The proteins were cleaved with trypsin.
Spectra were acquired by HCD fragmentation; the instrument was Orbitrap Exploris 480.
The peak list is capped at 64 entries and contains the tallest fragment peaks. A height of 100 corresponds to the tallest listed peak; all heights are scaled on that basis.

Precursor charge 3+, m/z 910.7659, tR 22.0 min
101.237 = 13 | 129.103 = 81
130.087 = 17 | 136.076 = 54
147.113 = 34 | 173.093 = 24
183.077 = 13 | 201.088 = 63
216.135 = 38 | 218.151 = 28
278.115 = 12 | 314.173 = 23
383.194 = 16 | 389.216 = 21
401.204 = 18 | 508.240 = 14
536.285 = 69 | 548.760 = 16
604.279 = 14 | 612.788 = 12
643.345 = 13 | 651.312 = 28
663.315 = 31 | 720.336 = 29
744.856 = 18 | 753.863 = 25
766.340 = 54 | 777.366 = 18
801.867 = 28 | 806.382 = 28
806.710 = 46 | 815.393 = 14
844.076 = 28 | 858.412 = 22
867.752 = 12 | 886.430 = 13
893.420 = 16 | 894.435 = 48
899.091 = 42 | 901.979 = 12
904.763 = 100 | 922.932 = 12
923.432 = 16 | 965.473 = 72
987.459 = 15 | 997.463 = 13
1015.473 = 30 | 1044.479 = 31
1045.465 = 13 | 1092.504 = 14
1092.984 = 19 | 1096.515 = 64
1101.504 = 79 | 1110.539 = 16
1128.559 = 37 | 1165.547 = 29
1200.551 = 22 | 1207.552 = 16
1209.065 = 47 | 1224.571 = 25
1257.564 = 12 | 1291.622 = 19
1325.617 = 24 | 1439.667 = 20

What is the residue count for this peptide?
The peptide is 24 residues long.

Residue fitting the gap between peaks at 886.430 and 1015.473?
Subtraction gives 129.043, which matches the residue mass of glutamate (E) (129.043).

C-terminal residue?
Lysine (K).

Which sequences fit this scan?
EALSKNNEELYNTQMAKDDFGNAK (0.99)

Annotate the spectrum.
129.103: y1-H2O; 130.087: y1-NH3; 136.076: imm(Y); 147.113: y1; 173.093: a2; 183.077: b2-H2O; 201.088: b2; 216.135: SK internal; 218.151: y2; 278.115: YN internal; 314.173: b3; 383.194: b4-H2O; 389.216: y4; 401.204: b4; 508.240: b9^2; 536.285: y5; 548.760: y10^2; 604.279: y11-NH3^2; 612.788: y11^2; 643.345: b6; 651.312: y6; 663.315: y12^2; 720.336: y13^2; 744.856: b13-H2O^2; 753.863: b13^2; 766.340: y7; 801.867: y14^2; 844.076: y22^3; 858.412: y15^2; 867.752: y23^3; 886.430: b8; 894.435: y8; 904.763: p-H2O^3; 922.932: y16^2; 923.432: y16^2 iso1; 965.473: y9; 987.459: y17^2; 997.463: b9-H2O; 1015.473: b9; 1044.479: y18^2; 1092.984: y19-NH3^2; 1096.515: y10; 1101.504: y19^2; 1110.539: b10-H2O; 1128.559: b10; 1165.547: y20^2; 1200.551: y21-NH3^2; 1207.552: y11-NH3; 1209.065: y21^2; 1224.571: y11; 1291.622: b11; 1325.617: y12; 1439.667: y13